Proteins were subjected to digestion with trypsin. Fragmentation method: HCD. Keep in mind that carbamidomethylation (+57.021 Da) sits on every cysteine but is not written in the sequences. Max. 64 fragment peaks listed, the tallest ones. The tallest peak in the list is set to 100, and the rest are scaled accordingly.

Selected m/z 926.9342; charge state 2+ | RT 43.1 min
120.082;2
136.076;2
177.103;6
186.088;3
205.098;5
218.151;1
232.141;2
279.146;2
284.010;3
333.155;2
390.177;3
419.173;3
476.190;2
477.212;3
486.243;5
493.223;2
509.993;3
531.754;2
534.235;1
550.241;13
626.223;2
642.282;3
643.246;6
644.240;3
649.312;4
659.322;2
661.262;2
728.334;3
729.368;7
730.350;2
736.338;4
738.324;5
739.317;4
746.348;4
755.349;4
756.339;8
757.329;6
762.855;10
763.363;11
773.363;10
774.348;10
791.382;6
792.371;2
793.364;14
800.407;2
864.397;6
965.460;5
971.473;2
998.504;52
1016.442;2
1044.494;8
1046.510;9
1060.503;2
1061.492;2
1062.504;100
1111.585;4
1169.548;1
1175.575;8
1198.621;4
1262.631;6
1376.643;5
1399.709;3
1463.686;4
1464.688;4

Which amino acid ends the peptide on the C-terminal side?
R (arginine).

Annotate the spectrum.
y12 1062.504, y12-CH4SO 998.504, y9 793.364, y6 550.241, b8-NH3 774.348, b8-H2O 773.363, y13 1175.575, y12-H2O 1044.494, y9-CH4SO 729.368, y10 864.397, a2 177.103, y14 1262.631, b8 791.382, b2 205.098, y6-CH4SO 486.243, y11 965.460, y15 1376.643, y14-CH4SO 1198.621, y13-CH4SO 1111.585, y16 13C 1464.688, y16 1463.686, y8 736.338, y7 649.312, b4 390.177, y4-NH3 419.173, GQ internal 186.088, b5 477.212, FGQ internal 333.155, imm. F 120.082, b7-NH3 661.262, b10-H2O 971.473, y10-CH4SO 800.407, b11 1060.503, y12(2+) 531.754, y2 232.141, y5-NH3 476.190, y5 493.223

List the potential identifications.
GFGQSNSLPTAGSVGGGM[+15.9949]GR (99%)